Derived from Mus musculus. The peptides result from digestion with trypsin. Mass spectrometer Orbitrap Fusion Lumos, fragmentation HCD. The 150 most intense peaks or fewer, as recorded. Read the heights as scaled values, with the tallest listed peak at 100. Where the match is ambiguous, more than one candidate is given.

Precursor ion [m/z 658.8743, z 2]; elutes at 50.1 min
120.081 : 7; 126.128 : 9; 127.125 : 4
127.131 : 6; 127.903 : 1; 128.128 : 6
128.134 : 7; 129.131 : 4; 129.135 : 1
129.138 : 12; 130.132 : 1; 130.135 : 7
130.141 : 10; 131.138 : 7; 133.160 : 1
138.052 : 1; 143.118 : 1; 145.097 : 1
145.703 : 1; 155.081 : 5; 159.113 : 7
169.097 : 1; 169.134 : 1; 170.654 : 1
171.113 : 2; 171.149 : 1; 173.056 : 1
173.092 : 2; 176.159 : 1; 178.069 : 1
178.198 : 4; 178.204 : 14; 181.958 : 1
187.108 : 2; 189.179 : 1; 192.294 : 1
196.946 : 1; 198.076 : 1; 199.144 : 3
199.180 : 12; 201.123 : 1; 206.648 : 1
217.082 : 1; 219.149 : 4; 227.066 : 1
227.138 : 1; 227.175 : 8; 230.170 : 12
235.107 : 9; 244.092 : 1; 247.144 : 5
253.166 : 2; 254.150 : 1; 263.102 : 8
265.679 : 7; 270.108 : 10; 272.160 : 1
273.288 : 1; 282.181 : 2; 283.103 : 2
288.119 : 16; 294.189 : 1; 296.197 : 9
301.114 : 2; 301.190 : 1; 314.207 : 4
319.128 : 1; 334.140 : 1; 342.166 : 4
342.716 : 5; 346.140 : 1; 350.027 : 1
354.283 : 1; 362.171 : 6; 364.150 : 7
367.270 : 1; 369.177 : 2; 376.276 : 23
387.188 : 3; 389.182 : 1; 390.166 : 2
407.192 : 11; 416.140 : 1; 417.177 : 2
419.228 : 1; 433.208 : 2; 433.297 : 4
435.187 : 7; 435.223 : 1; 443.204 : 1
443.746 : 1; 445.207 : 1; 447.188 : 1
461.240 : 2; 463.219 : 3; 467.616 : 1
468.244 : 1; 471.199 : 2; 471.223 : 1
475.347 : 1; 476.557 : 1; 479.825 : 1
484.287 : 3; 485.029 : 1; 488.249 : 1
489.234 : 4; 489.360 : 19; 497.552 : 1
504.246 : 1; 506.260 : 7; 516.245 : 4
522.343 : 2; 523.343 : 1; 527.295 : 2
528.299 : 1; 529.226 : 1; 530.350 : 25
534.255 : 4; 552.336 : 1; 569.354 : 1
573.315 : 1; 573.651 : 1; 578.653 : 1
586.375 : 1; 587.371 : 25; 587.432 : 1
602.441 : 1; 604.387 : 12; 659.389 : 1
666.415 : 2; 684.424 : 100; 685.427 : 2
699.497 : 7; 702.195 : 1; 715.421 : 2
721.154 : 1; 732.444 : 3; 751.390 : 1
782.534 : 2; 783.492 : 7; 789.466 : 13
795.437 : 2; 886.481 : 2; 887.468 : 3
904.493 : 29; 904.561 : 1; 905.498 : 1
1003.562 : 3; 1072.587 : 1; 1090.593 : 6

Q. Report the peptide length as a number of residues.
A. 11 residues.

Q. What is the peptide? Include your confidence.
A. ATDFVVPGPGK[TMT6plex], probability 0.99

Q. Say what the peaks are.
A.
120.081	immonium F
126.128	reporter
127.125	reporter
127.131	reporter
128.128	reporter
128.134	reporter
129.131	reporter
129.135	reporter
129.138	reporter
130.132	reporter
130.135	reporter
130.141	reporter
131.138	reporter
145.097	a2
155.081	b2-H2O
171.149	internal VV-CO
173.092	b2
199.144	internal VV
217.082	internal TD
219.149	internal FV-CO
230.170	intact tag
235.107	internal DF-CO
247.144	internal FV
254.150	internal VPG
263.102	internal DF
270.108	b3-H2O
288.119	b3
296.197	internal VVP
342.716	y5++
346.140	internal TDF-H2O
362.171	internal DFV
364.150	internal TDF
376.276	y1
407.192	a4
417.177	b4-H2O
433.297	y2
435.187	b4
461.240	internal DFVV
463.219	internal TDFV
506.260	a5
516.245	b5-H2O
530.350	y3
534.255	b5
587.371	y4
684.424	y5
685.427	y5 isotope
783.492	y6

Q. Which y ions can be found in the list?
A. y1, y2, y3, y4, y5 and y6.